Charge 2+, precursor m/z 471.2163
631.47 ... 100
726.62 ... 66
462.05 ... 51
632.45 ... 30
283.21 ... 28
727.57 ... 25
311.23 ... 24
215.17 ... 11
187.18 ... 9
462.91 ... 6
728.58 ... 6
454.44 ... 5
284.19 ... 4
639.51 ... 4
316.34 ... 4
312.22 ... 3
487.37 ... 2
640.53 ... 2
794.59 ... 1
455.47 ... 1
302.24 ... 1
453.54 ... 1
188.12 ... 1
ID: FYPEEEK
How sure: very likely, 85%
Not ruled out: none in contention
Formula: C44H60N8O15; Calculated monoisotopic mass: 940.4178 Da; Precursor mass error: +0.2 ppm; Explained intensity: 61%; Backbone bonds with an ion: 1 of 6; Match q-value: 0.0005; Residues whose order the peaks leave open: F1-Y2, P3-K7
What each peak is: 283.21 is a2 | 311.23 is b2 | 316.34 is y5^2 | 462.05 is precursor-18^2 | 631.47 is y5 | 632.45 is y5 isotope

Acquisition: Organism: Selaginella moellendorffii. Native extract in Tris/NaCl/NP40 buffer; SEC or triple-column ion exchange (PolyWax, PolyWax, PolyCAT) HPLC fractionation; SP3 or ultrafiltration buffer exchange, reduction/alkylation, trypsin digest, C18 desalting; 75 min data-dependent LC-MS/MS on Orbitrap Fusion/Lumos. Sample conditions: run type: fraction series; material: green tissue; extract: native protein extract, size exclusion chromatography; fraction: SEC fraction 26. The proteins underwent trypsin digestion. The measurements were made on Orbitrap Fusion Lumos. Fragment masses are of low resolution, good to about 0.5 m/z.